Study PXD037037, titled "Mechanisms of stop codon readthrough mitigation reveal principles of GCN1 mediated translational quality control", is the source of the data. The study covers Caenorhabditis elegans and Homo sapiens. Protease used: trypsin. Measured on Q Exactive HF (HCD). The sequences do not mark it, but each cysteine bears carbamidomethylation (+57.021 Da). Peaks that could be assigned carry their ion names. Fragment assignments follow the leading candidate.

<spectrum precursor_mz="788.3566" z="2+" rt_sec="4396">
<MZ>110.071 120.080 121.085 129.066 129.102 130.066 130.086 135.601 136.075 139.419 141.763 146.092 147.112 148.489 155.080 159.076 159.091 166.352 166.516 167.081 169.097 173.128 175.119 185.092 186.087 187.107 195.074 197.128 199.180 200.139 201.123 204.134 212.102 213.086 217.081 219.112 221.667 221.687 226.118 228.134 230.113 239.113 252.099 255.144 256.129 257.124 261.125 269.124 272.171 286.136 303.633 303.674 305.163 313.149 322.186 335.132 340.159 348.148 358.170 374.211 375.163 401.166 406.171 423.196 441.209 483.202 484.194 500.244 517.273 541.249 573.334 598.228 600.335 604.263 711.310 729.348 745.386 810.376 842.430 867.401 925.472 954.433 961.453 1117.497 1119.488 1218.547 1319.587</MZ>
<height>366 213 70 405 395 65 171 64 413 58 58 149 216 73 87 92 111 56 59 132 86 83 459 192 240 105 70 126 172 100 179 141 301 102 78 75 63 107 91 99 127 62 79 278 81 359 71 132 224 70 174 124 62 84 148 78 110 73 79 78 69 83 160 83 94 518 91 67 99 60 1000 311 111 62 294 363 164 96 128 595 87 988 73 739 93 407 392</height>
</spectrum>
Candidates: not identified
Precursor neutral mass: 1574.699 Da